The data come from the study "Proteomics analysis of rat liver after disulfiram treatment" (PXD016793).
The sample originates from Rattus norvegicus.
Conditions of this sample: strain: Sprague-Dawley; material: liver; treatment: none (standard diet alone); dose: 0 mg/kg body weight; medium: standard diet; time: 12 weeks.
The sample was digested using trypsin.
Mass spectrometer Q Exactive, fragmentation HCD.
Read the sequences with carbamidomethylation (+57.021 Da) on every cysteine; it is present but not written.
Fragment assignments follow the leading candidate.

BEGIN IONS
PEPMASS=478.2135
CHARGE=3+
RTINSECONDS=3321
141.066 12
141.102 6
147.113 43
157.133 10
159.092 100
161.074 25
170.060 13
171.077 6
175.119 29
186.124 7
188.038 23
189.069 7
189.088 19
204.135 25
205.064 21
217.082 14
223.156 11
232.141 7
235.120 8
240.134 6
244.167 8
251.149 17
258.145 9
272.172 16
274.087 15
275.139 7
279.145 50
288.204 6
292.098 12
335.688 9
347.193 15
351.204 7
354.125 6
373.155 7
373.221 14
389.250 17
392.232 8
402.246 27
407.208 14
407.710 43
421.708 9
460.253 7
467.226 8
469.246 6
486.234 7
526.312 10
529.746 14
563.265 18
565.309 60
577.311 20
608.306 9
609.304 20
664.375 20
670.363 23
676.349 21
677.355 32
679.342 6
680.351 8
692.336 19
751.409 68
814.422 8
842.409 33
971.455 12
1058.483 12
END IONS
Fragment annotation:
mz,ion
175.119,y1
288.204,y2
389.250,y3
526.312,y4
670.363,y6
335.688,y6^2
842.409,y8
421.708,y8^2
971.455,y9
486.234,y9^2
1058.483,y10
529.746,y10^2
189.069,b2
186.124,y3-18^2
161.074,a2
159.092,immonium W
Suggested sequence: GMWSEGN(+0.98)GSHTIR
Conf.: 98%
Other possibilities: none in contention
PTMs: deamidation on N7 | Elemental formula: C59H89N19O21S | Precursor mass error: -1.0 ppm | Explained intensity: 28% | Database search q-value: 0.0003 | Measured neutral mass: 1431.619 Da | Residues the ladder does not order: G1-M2, G6-N7, G8-S9